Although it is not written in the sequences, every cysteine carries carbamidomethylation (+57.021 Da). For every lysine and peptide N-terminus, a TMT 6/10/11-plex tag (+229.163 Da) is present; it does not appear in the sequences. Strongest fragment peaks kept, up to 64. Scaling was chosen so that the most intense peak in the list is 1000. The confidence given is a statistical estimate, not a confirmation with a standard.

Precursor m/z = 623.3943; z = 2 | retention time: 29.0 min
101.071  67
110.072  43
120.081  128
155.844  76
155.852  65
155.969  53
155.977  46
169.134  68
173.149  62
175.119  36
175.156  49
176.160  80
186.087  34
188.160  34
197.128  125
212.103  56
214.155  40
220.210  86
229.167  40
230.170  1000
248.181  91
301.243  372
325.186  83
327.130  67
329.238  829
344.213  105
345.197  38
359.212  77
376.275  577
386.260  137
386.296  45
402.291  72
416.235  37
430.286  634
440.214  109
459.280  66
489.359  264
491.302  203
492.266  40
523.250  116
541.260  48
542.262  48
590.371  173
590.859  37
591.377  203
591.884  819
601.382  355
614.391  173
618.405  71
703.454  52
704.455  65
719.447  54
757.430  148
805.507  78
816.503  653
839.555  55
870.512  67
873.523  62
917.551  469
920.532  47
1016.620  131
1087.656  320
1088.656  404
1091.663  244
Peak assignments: y1 +K 376.275 | y2 +L 489.359 | y3 +E 618.405 | y4 +T 719.447 | y5 +P 816.503 | y6 +T 917.551 | y6++ 459.280 | b1 +V 329.238 | b2 +T 430.286 | b5 +PTE 757.430 | b6 +L 870.512 | a1 301.243 | a2 402.291 | prec-H2O++ 614.391 | whole tag 230.170
First choice: VTPTELK (99%)
Theoretical neutral mass: 1244.7746 Da
Explained intensity: 50%
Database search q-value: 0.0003
Protein match: Restriction endonuclease subunit R (E8L03_10900, A0ABX6NGR6)
Taxon: Oceanidesulfovibrio marinus
Precursor neutral mass: 1244.774 Da
Residues the ladder does not order: none

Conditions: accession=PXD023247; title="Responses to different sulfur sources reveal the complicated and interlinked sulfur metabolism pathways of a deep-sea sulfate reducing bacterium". The sample under study is from Oceanidesulfovibrio marinus. Conditions of this sample: run type: fraction series; strain: CS1; material: cells. Enzymatic digestion was performed using trypsin. Mass spectrometer: Q Exactive Plus. Fragmentation method: HCD.